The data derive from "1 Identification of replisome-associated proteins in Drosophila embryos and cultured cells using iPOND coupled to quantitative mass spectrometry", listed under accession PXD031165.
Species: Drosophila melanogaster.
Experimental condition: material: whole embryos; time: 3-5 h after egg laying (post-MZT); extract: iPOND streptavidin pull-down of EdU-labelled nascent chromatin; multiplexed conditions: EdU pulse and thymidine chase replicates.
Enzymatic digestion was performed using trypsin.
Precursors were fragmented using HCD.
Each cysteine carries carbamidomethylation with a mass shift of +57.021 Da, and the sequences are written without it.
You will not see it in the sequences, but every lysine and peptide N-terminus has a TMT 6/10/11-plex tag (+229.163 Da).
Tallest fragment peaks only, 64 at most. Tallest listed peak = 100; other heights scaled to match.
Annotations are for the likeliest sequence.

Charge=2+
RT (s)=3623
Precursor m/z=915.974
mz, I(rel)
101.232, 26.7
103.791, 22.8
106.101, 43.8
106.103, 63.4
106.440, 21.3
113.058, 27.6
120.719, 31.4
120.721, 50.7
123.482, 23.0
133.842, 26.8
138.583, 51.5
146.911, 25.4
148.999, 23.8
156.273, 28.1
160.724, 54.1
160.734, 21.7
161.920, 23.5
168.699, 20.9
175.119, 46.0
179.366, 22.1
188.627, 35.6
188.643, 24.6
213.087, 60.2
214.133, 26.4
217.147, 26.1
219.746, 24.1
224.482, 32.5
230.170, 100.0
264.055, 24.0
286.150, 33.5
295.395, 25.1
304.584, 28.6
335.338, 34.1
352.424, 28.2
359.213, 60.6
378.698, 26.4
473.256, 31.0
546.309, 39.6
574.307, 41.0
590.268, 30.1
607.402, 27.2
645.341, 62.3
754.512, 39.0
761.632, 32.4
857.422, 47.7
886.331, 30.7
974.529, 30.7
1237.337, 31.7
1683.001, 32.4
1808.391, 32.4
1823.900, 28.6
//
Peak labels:
175.119 y1 +R
974.529 y9
359.213 b1 +E
473.256 b2 +N
574.307 b3 +T
645.341 b4 +A
857.422 b6 +PD
286.150 y2-NH3
546.309 a3
230.170 intact tag
Leading candidate: ENTAPDVASTAEIQR, 0.90
Precursor neutral mass: 1829.933 Da